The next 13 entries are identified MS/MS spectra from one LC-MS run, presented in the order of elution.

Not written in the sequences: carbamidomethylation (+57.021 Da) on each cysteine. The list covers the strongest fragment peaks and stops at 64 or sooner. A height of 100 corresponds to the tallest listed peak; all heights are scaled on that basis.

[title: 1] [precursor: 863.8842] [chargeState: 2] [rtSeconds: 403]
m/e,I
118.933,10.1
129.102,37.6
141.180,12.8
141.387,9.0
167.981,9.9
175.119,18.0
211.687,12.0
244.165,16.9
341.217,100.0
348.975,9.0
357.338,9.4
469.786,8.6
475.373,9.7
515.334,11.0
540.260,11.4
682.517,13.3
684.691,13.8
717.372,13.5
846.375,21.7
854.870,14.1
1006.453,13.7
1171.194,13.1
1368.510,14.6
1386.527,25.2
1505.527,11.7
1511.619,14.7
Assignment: KSSESSDSSDSSTTPPK
Probability: 90%
Share of listed intensity explained: 55%; Measured neutral mass: 1725.754 Da
Marked peaks: y3 = 341.217 | y1-H2O = 129.102 | b14 = 1386.527 | y2 = 244.165 | y15 = 1511.619 | b14-H2O = 1368.510 | parent-H2O++ = 854.870 | y10 = 1006.453 | y7 = 717.372

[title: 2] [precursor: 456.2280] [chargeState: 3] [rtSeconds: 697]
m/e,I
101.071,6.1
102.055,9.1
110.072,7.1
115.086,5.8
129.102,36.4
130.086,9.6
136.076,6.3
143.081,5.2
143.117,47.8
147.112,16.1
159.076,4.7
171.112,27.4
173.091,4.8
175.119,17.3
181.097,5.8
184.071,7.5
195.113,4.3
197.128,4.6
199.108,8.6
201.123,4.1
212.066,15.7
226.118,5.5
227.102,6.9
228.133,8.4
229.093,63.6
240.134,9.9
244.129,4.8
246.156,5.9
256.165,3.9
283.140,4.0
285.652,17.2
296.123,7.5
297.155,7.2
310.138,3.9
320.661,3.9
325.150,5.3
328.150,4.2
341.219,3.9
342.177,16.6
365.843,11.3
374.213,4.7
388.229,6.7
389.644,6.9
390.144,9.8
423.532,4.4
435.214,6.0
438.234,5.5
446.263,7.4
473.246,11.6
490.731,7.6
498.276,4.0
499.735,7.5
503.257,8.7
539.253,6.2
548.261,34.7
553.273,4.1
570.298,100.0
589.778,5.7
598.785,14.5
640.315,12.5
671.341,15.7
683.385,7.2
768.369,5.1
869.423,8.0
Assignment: AVTPETQHEQAR
Probability: 99%
Share of listed intensity explained: 35%; Measured neutral mass: 1365.662 Da
Marked peaks: a2 = 143.117 | y9++ = 548.261 | b2 = 171.112 | y1 = 175.119 | y10++ = 598.785 | y5 = 640.315 | y9+++ = 365.843 | E immonium = 102.055 | y4 = 503.257 | y7 = 869.423 | y8-H2O++ = 490.731 | y8++ = 499.735 | H immonium = 110.072 | y9-H2O++ = 539.253 | Q immonium = 101.071 | y7++ = 435.214 | y2 = 246.156 | y10-H2O++ = 589.778 | y6 = 768.369 | y3 = 374.213 | TPE internal = 328.150 | TPE-H2O internal = 310.138 | y5++ = 320.661

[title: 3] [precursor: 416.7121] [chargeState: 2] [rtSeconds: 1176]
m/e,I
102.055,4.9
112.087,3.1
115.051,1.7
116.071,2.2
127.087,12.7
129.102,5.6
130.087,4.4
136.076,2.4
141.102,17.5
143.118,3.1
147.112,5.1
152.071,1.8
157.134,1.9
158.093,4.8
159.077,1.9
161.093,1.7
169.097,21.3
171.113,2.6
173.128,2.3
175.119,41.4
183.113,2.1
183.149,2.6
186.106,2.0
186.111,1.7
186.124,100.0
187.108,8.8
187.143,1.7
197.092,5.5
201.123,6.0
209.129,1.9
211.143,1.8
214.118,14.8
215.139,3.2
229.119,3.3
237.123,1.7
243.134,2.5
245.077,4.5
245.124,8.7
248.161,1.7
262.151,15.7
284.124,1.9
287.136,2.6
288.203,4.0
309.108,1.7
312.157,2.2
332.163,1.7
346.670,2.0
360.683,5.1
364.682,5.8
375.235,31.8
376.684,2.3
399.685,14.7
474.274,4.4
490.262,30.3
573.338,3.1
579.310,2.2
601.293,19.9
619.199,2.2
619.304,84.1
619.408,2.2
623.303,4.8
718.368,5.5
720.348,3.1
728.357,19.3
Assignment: NVEDISR
Probability: 99%
Share of listed intensity explained: 66%; Organism: Marchantia polymorpha; Measured neutral mass: 831.410 Da
Marked peaks: a2 = 186.124 | y5 = 619.304 | y1 = 175.119 | y3 = 375.235 | y4 = 490.262 | y5-H2O = 601.293 | y2 = 262.151 | b2 = 214.118 | y2-NH3 = 245.124 | IS internal = 201.123 | y6 = 718.368 | b2-NH3 = 197.092 | E immonium = 102.055 | y1-NH3 = 158.093 | ED internal = 245.077 | VE internal = 229.119 | R-NH3 immonium = 112.087 | IS-CO internal = 173.128 | IS-H2O internal = 183.113 | y4-NH3++ = 237.123

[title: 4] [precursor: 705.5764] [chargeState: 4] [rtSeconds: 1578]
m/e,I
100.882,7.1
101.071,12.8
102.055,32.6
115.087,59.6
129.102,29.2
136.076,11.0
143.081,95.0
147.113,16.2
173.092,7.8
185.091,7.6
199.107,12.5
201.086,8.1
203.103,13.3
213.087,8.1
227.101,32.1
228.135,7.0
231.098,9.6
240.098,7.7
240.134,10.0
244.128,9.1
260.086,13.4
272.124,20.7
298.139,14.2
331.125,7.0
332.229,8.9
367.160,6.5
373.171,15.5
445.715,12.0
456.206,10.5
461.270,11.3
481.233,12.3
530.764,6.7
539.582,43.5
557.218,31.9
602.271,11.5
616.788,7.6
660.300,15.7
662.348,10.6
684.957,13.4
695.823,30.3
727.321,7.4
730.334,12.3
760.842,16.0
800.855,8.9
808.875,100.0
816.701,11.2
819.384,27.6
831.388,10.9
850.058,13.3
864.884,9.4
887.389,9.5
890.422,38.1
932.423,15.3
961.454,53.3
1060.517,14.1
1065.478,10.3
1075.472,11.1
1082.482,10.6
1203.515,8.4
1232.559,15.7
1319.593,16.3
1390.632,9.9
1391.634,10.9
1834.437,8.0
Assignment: AAETTSEKQEQPEASGDVAANDEEGKK
Probability: 99%
Share of listed intensity explained: 82%; Organism: Marchantia polymorpha; Measured neutral mass: 2818.276 Da
Marked peaks: y16++ = 808.875 | b2 = 143.081 | a2 = 115.087 | y9 = 961.454 | y16+++ = 539.582 | y8 = 890.422 | E immonium = 102.055 | PE internal = 227.101 | PEASGD internal = 557.218 | y14++ = 695.823 | y1-H2O = 129.102 | y7 = 819.384 | b3 = 272.124 | y13 = 1319.593 | y1 = 147.113 | y12 = 1232.559 | y13++ = 660.300 | b4 = 373.171 | PEA internal = 298.139 | y10 = 1060.517 | SGD internal = 260.086 | TT internal = 203.103 | y24+++ = 850.058 | Q immonium = 101.071 | PE-CO internal = 199.107 | y9++ = 481.233 | y8++ = 445.715 | b11++ = 602.271 | y4 = 461.270 | b10 = 1075.472 | y14 M+1 = 1391.634 | b5-H2O = 456.206 | y14 = 1390.632 | ET internal = 231.098 | a3 = 244.128 | y3 = 332.229 | ET-H2O internal = 213.087 | AE internal = 201.086 | AE-CO internal = 173.092 | TT-H2O internal = 185.091 | y12++ = 616.788 | ASGD internal = 331.125 | y10++ = 530.764

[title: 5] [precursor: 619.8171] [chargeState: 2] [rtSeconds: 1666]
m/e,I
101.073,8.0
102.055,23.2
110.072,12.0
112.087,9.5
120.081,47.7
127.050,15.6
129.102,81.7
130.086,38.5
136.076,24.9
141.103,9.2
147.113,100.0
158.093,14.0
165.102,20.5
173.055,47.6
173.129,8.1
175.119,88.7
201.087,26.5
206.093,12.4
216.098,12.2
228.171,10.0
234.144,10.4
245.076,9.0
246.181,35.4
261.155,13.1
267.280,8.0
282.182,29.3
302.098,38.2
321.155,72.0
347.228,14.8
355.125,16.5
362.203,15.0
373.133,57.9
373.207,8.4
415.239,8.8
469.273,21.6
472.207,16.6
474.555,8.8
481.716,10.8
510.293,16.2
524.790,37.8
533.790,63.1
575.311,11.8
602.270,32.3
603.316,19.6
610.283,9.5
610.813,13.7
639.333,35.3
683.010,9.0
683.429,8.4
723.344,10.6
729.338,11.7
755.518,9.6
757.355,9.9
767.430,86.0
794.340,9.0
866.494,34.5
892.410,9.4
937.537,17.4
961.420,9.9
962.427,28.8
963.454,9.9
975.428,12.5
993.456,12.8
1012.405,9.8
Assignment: GDEAVKEYTVK
Probability: 99%
Share of listed intensity explained: 59%; Measured neutral mass: 1237.620 Da
Marked peaks: y1 = 147.113 | y6 = 767.430 | y1-H2O = 129.102 | y9++ = 533.790 | b4 = 373.133 | b2 = 173.055 | y1-NH3 = 130.086 | b3 = 302.098 | y9-H2O++ = 524.790 | y2 = 246.181 | y5 = 639.333 | y7 = 866.494 | EA internal = 201.087 | Y immonium = 136.076 | E immonium = 102.055 | y8++ = 469.273 | y8 = 937.537 | b5 = 472.207 | b4-H2O = 355.125 | y4 = 510.293 | y3 = 347.228 | parent-H2O++ = 610.813 | b9 = 993.456 | b9-H2O = 975.428 | b7 = 729.338 | y2-H2O = 228.171 | b8 = 892.410 | DE internal = 245.076

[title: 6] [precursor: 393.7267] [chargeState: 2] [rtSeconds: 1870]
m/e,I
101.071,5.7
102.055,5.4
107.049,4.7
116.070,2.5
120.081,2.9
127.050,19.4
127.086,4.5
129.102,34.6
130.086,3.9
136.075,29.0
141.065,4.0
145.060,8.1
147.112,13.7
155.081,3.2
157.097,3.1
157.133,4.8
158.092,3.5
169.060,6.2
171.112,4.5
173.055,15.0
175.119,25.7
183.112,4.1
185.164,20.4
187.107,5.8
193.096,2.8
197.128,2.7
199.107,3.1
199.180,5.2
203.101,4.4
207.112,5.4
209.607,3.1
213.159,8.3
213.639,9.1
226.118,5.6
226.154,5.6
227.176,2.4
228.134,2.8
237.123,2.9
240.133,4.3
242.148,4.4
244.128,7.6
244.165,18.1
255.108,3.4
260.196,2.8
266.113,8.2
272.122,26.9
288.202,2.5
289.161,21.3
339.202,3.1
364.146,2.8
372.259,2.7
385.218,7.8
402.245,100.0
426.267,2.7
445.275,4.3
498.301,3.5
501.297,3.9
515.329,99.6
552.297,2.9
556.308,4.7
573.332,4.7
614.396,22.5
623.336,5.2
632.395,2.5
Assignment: GDVLINR
Probability: 95%
Share of listed intensity explained: 55%; Measured neutral mass: 785.439 Da
Marked peaks: y3 = 402.245 | y4 = 515.329 | b3 = 272.122 | y1 = 175.119 | y5 = 614.396 | y2 = 289.161 | VL-CO internal = 185.164 | b2 = 173.055 | VL internal = 213.159 | a2 = 145.060 | a3 = 244.128 | LI-CO internal = 199.180 | y1-NH3 = 158.092 | IN internal = 228.134 | LI internal = 227.176

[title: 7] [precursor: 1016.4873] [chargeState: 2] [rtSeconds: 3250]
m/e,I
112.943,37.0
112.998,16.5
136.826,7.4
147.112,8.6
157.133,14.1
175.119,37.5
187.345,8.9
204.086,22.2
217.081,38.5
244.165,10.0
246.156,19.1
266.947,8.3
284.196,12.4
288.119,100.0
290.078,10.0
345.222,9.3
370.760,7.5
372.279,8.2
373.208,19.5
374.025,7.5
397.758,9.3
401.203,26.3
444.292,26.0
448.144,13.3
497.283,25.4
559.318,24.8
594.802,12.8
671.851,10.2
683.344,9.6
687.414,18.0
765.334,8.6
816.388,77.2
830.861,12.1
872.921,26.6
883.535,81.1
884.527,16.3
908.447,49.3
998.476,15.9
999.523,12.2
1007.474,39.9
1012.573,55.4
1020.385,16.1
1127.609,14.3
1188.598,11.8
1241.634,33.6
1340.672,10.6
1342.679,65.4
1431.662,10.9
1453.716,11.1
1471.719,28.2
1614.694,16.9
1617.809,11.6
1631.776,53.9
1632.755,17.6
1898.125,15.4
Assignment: SEAICETNDEPVKDVVAR
Probability: 99%
Share of listed intensity explained: 69%; Organism: Marchantia polymorpha; Measured neutral mass: 2030.960 Da
Marked peaks: b3 = 288.119 | y8 = 883.535 | y14++ = 816.388 | y12 = 1342.679 | y9 = 1012.573 | y14 = 1631.776 | y16++ = 908.447 | parent-H2O++ = 1007.474 | b2 = 217.081 | y1 = 175.119 | y11 = 1241.634 | y13 = 1471.719 | y15++ = 872.921 | b4 = 401.203 | y4 = 444.292 | y5 = 559.318 | a4 = 373.208 | y2 = 246.156 | y6 = 687.414 | b9 = 1020.385 | y10 = 1127.609 | y13-H2O = 1453.716 | y12++ = 671.851 | CE internal = 290.078 | y3 = 345.222

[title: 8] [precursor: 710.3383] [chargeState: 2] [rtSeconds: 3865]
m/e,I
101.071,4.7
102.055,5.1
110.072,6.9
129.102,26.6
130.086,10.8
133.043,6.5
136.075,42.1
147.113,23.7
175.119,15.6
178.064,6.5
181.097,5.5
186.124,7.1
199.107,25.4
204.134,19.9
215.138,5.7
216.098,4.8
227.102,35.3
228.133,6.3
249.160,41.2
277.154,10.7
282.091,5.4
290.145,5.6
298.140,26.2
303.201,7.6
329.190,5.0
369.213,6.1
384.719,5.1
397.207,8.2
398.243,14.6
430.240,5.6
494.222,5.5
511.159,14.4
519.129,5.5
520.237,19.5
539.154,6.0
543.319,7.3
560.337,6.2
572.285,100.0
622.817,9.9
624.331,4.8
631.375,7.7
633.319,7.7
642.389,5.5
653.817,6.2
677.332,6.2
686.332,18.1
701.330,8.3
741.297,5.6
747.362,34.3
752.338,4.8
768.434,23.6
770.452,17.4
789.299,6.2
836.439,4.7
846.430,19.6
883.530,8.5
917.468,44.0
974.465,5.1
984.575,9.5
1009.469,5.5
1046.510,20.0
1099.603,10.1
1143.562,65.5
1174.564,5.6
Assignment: CCDTIQVLTGPR
Probability: 90%
Share of listed intensity explained: 12%; Organism: Marchantia polymorpha; Measured neutral mass: 1418.662 Da
Marked peaks: y7 = 770.452 | y1 = 175.119 | y10 = 1099.603 | y9 = 984.575 | y8 = 883.530 | parent-H2O++ = 701.330 | y5 = 543.319 | a1 = 133.043 | y4 = 430.240 | b4-H2O = 519.129 | y6 = 642.389 | y3 = 329.190 | Q immonium = 101.071
Probable co-eluting peptide: IYPEAVNITEDR [z=2] - b2 = 277.154 | y2 = 290.145 | y5 = 633.319 | y6 = 747.362 | y7 = 846.430 | y8 = 917.468 | y9 = 1046.510 | y10 = 1143.562

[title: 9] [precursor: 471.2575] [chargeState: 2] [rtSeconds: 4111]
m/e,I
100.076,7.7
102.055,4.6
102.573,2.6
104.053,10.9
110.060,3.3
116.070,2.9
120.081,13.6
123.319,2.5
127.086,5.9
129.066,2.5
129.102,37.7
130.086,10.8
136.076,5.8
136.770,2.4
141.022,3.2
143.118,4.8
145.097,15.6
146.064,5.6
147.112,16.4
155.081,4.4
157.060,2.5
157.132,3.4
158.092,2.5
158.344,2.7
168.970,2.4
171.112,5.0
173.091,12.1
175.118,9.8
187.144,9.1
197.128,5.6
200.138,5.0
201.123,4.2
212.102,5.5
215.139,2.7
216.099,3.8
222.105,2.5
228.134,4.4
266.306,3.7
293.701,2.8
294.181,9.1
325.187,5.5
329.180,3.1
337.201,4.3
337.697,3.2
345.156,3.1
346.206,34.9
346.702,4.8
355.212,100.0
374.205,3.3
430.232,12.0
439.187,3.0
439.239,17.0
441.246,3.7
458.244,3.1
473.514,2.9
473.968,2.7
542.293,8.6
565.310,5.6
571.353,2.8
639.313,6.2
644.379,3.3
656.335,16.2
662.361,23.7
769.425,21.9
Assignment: ATLNTFFK
Probability: 99%
Share of listed intensity explained: 32%; Organism: Marchantia polymorpha; Measured neutral mass: 940.500 Da
Marked peaks: y1-H2O = 129.102 | y6 = 769.425 | y1 = 147.112 | y5 = 656.335 | a2 = 145.097 | F immonium = 120.081 | b2 = 173.091 | y1-NH3 = 130.086 | y2 = 294.181 | y4 = 542.293 | y5-NH3 = 639.313 | b2-H2O = 155.081 | y3 = 441.246 | TLN internal = 329.180

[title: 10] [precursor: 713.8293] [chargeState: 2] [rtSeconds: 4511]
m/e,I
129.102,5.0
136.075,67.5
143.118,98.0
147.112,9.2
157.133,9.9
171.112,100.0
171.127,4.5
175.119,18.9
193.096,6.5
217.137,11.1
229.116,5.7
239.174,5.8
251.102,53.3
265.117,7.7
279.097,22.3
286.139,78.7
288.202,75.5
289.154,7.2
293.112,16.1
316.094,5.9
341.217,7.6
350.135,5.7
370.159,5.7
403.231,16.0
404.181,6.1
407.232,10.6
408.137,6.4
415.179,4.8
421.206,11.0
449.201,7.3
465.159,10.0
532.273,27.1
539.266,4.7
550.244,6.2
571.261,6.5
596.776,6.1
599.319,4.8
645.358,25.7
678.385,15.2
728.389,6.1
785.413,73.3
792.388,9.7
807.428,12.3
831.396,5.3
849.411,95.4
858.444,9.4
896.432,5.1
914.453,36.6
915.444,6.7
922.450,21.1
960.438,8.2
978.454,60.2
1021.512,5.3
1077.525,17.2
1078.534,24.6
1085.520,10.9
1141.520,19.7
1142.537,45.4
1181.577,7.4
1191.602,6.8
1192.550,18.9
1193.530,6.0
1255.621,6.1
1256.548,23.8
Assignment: GLDYEGM[Oxidation]IEDLR
Probability: 99%
Share of listed intensity explained: 78%; Measured neutral mass: 1425.644 Da
Marked peaks: b2 = 171.112 | a2 = 143.118 | y7 = 849.411 | b3 = 286.139 | y2 = 288.202 | y7-CH4SO = 785.413 | Y immonium = 136.075 | y8 = 978.454 | DY-CO internal = 251.102 | y8-CH4SO = 914.453 | y4 = 532.273 | y5 = 645.358 | y10 = 1256.548 | DY internal = 279.097 | y9 = 1141.520 | y1 = 175.119 | y10-CH4SO = 1192.550 | y9-CH4SO = 1077.525 | YE internal = 293.112 | y3 = 403.231 | a4 = 421.206 | DYEG internal = 465.159 | y6 = 792.388 | y8-H2O = 960.438 | YE-CO internal = 265.117 | b4 = 449.201 | y9++ = 571.261 | DYE internal = 408.137 | y6-CH4SO = 728.389 | YEG internal = 350.135 | LD internal = 229.116 | y7-H2O = 831.396 | y9-CH4SO++ = 539.266

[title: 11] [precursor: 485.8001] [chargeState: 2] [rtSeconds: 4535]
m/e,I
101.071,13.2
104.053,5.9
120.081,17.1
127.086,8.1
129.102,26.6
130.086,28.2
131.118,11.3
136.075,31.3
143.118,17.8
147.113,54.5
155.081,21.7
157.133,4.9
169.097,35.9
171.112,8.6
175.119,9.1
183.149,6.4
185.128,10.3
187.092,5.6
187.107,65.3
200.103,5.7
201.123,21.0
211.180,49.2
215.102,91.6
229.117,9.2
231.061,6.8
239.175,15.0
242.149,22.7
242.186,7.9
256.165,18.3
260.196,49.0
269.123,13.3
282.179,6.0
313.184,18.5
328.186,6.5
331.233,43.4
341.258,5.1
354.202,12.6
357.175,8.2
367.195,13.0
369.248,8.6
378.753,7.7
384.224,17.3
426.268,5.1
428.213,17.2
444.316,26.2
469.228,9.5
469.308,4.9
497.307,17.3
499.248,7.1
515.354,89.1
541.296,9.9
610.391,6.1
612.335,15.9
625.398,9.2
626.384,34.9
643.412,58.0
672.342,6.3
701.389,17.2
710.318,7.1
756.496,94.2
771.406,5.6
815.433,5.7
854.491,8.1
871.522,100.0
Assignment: VDLQALALK
Probability: 99%
Share of listed intensity explained: 70%; Measured neutral mass: 969.586 Da
Marked peaks: y8 = 871.522 | y7 = 756.496 | b2 = 215.102 | y5 = 515.354 | a2 = 187.107 | y6 = 643.412 | y1 = 147.113 | y2 = 260.196 | y3 = 331.233 | y6-NH3 = 626.384 | y1-NH3 = 130.086 | y1-H2O = 129.102 | y4 = 444.316 | LQ internal = 242.149 | DL-CO internal = 201.123 | LQA internal = 313.184 | ALA internal = 256.165 | QALA internal = 384.224 | DLQA internal = 428.213 | Q immonium = 101.071 | AL internal = 185.128 | DL internal = 229.117 | ALAL internal = 369.248 | DLQ internal = 357.175 | y8-NH3 = 854.491 | y2-H2O = 242.186 | y7++ = 378.753 | b3 = 328.186 | QA internal = 200.103 | LQAL internal = 426.268 | AL-CO internal = 157.133

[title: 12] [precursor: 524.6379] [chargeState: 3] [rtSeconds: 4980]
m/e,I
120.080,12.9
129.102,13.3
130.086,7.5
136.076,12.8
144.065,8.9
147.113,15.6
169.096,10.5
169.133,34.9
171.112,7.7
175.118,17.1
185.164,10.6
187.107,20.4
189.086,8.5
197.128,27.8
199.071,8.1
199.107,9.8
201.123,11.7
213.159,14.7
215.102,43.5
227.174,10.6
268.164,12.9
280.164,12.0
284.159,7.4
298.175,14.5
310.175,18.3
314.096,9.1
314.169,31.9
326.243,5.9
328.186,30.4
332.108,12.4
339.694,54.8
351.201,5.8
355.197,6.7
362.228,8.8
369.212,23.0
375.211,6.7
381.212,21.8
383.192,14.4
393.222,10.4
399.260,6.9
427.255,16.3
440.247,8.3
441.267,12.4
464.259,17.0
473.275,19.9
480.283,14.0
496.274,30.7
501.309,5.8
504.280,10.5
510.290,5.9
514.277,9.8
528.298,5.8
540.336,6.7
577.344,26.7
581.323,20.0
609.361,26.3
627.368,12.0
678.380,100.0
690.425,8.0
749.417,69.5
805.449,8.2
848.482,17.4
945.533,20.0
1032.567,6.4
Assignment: VDVLLSPVAPTVAYK
Probability: 99%
Share of listed intensity explained: 77%; Organism: Marchantia polymorpha; Measured neutral mass: 1570.892 Da
Marked peaks: y6 = 678.380 | y7 = 749.417 | y6++ = 339.694 | b2 = 215.102 | PV-CO internal = 169.133 | b3 = 314.169 | DVL internal = 328.186 | PV internal = 197.128 | b6-H2O = 609.361 | VAPT internal = 369.212 | y3 = 381.212 | a2 = 187.107 | y5 = 581.323 | y9 = 945.533 | y9++ = 473.275 | y2 = 310.175 | y8 = 848.482 | b4 = 427.255 | y1 = 147.113 | VL internal = 213.159 | LSP internal = 298.175 | y4 = 480.283 | y1-H2O = 129.102 | PVA internal = 268.164 | Y immonium = 136.076 | DVLL internal = 441.267 | b6 = 627.368 | LSP-H2O internal = 280.164 | LS internal = 201.123 | LL internal = 227.174 | VL-CO internal = 185.164 | AP internal = 169.096 | PT internal = 199.107 | VA internal = 171.112 | y1-NH3 = 130.086 | SPV internal = 284.159 | a4 = 399.260 | y7++ = 375.211 | SPVA internal = 355.197 | b5 = 540.336 | y10 = 1032.567 | VLL internal = 326.243

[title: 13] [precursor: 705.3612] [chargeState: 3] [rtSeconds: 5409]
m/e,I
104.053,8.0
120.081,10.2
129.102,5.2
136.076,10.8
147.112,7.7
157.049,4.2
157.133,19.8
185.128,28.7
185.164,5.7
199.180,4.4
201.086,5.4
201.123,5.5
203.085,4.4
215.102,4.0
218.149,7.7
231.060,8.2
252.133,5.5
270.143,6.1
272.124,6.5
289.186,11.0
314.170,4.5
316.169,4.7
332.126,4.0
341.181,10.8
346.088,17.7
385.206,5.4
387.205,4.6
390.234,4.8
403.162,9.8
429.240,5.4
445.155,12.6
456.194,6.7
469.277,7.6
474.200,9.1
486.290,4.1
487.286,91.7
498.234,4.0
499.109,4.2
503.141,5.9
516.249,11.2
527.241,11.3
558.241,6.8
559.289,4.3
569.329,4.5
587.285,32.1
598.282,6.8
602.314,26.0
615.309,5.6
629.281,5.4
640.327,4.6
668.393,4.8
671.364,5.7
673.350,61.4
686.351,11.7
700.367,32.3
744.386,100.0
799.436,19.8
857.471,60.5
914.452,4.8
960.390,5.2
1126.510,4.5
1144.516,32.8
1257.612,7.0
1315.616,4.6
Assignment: IAMAEALVDDDILAADPTAAK
Probability: 99%
Share of listed intensity explained: 82%; Organism: Marchantia polymorpha; Measured neutral mass: 2113.062 Da
Marked peaks: y8 = 744.386 | y5 = 487.286 | y7 = 673.350 | y9 = 857.471 | b11 = 1144.516 | b7 = 700.367 | b6 = 587.285 | b2 = 185.128 | y6 = 602.314 | b8 = 799.436 | a2 = 157.133 | DDD internal = 346.088 | VDDD internal = 445.155 | b5 = 516.249 | y3 = 289.186 | PTAA internal = 341.181 | AMAE internal = 403.162 | DD internal = 231.060 | M immonium = 104.053 | y1 = 147.112 | y2 = 218.149 | y5-H2O = 469.277 | AEA internal = 272.124 | PTA internal = 270.143 | y2-NH3 = 201.123 | PTA-H2O internal = 252.133 | AEAL internal = 385.206 | AE internal = 201.086 | y9++ = 429.240 | y1-H2O = 129.102 | y4 = 390.234 | b3 = 316.169 | b4 = 387.205 | EAL internal = 314.170 | b11-H2O = 1126.510 | AM internal = 203.085 | a6 = 559.289 | MAE internal = 332.126 | b5-H2O = 498.234 | VD internal = 215.102

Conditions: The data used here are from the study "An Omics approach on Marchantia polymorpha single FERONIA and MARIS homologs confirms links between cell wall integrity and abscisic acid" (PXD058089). The sample was taken from Marchantia polymorpha. The sample: run type: fraction series; material: thallus with rhizoids; pooled conditions: Tak-1, Tak-2, Mpfer-1, Mpmri-1; extract: strong cation exchange fractionation; fraction: SCX fraction 5. Protease used: trypsin. Instrument and fragmentation method: Q Exactive Plus, HCD.